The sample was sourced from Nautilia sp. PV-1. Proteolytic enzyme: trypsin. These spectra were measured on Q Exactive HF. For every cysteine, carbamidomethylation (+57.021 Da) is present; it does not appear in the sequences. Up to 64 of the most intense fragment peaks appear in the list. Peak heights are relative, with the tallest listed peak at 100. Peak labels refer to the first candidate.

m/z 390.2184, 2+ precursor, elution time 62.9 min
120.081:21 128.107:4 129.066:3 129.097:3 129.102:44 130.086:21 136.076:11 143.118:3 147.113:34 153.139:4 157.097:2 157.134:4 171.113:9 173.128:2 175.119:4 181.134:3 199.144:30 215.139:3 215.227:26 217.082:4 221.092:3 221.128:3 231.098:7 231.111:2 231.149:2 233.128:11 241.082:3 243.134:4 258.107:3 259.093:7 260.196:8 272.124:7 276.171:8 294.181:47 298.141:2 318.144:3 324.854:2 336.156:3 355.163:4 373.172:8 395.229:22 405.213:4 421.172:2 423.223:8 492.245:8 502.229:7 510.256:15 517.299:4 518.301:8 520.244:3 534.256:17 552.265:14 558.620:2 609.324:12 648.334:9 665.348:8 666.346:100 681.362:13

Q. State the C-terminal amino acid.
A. Residue: lysine (K).

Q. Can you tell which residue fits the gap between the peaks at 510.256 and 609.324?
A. Taking the difference yields 99.068, in agreement with valine (V), residue mass 99.068.

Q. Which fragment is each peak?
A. y(6) = 666.346; y(2) = 294.181; y(1)-H2O = 129.102; y(1) = 147.113; y(3) = 395.229; y(1)-NH3 = 130.086; F immonium = 120.081; y(4) = 510.256; y(5) = 609.324; b(2) = 171.113; y(6)-H2O = 648.334; y(2)-H2O = 276.171; y(4)-H2O = 492.245; int. GVDT = 373.172; int. GVD = 272.124; int. DT = 217.082; a(2) = 143.118; int. GV = 157.097

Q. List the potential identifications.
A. IGVDTFK [high]

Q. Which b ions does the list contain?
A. b2.

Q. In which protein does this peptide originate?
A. Co-chaperone protein DnaJ (NAMH_1239, B9L5J4, Nautilia profundicola), residues 222 to 228.

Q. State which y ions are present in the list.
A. y1, y2, y3, y4, y5 and y6.